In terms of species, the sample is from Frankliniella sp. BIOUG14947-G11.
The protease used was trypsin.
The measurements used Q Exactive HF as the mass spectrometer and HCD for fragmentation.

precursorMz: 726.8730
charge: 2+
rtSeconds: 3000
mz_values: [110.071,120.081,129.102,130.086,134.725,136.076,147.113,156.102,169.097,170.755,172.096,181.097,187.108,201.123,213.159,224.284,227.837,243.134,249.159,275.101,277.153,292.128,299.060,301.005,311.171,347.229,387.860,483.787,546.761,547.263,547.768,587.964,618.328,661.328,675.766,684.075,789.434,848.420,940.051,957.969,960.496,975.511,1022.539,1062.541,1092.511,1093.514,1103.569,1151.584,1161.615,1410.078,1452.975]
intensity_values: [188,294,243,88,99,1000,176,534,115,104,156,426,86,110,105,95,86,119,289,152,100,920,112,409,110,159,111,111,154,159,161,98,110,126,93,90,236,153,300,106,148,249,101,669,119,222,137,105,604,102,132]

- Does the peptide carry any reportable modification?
  Yes, it is modified: lactylation on K10.

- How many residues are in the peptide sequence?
  11 residues in total.

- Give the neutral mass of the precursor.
  The expression (m/z − 1.00728) × 2 evaluates to 1451.731 Da.

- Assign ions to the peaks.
  - 147.113: y1 +K
- 347.229: y2 +K(+72.02)
- 789.434: y6
- 975.511: y7 +W
- 1062.541: y8 +S
- 1161.615: y9 +V
- 292.128: b2 +YQ
- 129.102: y1-H2O
- 130.086: y1-NH3
- 275.101: b2-NH3
- 136.076: Imm-Y

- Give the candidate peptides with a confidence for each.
    YQVSWVEDVK(+72.02)K - 90%

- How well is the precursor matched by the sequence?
  Calc. m/z 726.8721, error +1.2 ppm.